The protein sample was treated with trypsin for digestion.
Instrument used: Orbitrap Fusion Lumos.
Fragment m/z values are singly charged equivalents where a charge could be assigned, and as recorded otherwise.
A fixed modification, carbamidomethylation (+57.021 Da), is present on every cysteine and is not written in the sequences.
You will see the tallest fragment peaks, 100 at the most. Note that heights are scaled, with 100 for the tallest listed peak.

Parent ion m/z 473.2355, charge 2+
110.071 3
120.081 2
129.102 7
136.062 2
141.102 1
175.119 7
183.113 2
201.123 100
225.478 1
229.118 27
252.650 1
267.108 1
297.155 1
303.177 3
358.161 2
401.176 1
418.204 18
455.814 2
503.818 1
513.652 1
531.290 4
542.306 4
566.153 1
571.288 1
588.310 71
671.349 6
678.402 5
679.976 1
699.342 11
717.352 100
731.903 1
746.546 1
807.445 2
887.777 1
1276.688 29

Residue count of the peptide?
Length: 8 residues.

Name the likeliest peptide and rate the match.
DLEGLS[Formyl]QR
Match probability: 0.90

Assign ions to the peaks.
| m/z | ion |
|---|---|
| 175.119 | y1 |
| 201.123 | a2 |
| 229.118 | b2 |
| 303.177 | y2 |
| 358.161 | b3 |
| 401.176 | y3-NH3 |
| 418.204 | y3 |
| 531.290 | y4 |
| 571.288 | y5-NH3 |
| 588.310 | y5 |
| 699.342 | y6-H2O |
| 717.352 | y6 |

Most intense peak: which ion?
m/z 201.123 represents a2, namely the first 2 residues (DL), charge 1+, minus CO.

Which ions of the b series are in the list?
b2 and b3.

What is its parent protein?
Myosin-9 (Myh9, Q8VDD5), residues 1393 to 1400.